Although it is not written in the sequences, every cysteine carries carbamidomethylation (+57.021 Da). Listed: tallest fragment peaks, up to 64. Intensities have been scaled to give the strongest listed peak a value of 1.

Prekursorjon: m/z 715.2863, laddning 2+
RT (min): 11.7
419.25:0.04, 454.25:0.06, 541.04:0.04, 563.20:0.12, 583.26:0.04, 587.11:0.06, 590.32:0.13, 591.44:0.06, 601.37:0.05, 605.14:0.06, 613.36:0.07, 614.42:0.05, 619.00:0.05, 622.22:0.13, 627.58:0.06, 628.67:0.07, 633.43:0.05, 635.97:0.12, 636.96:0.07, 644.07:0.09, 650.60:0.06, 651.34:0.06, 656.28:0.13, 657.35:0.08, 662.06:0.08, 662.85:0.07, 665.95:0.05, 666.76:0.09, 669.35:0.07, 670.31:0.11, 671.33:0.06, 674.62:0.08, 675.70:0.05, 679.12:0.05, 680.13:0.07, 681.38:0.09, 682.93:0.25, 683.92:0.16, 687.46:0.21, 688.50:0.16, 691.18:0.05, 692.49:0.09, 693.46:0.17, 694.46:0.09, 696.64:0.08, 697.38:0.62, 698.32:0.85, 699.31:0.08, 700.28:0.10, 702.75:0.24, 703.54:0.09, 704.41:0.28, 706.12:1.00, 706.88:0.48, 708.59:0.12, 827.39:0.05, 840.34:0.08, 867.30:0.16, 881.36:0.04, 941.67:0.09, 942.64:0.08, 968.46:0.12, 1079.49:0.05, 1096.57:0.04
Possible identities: {"DAM(ox)QTYNGNDER": "99%"}
Chemical formula: C55H84N18O25S
Precursor mass error: +0.3 ppm
Bonds covered: 7 of 11
Cleavage: one end was not made by the enzyme
Peak annotations: 419.25 -> y3, 563.20 -> b5, 590.32 -> y5, 591.44 -> y5 13C, 622.22 -> y10^2, 704.41 -> y6, 706.12 -> prec-H2O^2, 840.34 -> b7, 867.30 -> y7, 968.46 -> y8, 1079.49 -> y9-NH3, 1096.57 -> y9

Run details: Recorded for this sample: run type: standard; material: synthetic tryptic peptide pool. Mass spectrometer Orbitrap Fusion ETD, fragmentation CID. Fragment m/z values are accurate only to about 0.5. The peptides are synthetic standards.